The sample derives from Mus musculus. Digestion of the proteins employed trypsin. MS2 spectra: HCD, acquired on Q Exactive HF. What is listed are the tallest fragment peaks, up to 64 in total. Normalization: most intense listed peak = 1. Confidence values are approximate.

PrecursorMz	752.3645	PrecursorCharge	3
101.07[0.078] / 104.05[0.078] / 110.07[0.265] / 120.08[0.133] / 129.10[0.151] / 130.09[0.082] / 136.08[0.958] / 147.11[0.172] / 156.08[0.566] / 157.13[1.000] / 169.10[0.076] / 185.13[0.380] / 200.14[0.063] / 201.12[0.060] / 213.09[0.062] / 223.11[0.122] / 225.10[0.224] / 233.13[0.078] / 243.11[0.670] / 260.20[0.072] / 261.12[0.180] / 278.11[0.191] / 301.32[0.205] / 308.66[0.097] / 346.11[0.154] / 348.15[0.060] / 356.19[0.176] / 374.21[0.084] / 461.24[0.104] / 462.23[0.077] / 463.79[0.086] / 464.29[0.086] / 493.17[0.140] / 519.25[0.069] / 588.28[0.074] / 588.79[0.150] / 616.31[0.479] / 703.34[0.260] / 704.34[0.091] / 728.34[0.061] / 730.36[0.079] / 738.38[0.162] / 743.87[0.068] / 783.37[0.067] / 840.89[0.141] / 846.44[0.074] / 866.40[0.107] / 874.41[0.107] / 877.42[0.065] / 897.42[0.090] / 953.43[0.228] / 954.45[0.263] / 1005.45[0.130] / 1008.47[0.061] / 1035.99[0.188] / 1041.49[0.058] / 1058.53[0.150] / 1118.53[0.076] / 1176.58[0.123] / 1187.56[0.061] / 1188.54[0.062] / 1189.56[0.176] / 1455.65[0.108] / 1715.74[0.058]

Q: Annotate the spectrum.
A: [(156.08, "y1"), (243.11, "y2"), (356.19, "y3"), (519.25, "y4"), (616.31, "y5"), (308.66, "y5(2+)"), (703.34, "y6"), (866.40, "y7"), (953.43, "y8"), (783.37, "y13(2+)"), (840.89, "y14(2+)"), (897.42, "y15(2+)"), (954.45, "y16(2+)"), (1035.99, "y17(2+)"), (185.13, "b2"), (462.23, "b4"), (846.44, "b7"), (1058.53, "b9"), (1189.56, "b10"), (225.10, "y2-18"), (1041.49, "b9-17"), (157.13, "a2"), (201.12, "int(IS)"), (213.09, "int(PD)"), (233.13, "int(PY-28)"), (261.12, "int(PY)"), (278.11, "int(YN)"), (348.15, "int(YSP)"), (374.21, "int(PYI)"), (461.24, "int(SPYI)"), (104.05, "imm. M"), (110.07, "imm. H"), (136.08, "imm. Y")]

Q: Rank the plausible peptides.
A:
- AIYNIDRPDMISYSPYISH: firm

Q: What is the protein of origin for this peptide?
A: Actin-binding LIM protein 2 (Ablim2, Q8BL65), residues 321 to 339.

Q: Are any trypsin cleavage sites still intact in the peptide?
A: None were missed.

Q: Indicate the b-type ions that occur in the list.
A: b2, b4, b7, b9 and b10.

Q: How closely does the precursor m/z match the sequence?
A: Theoretical m/z 752.3649; mass error -0.5 ppm.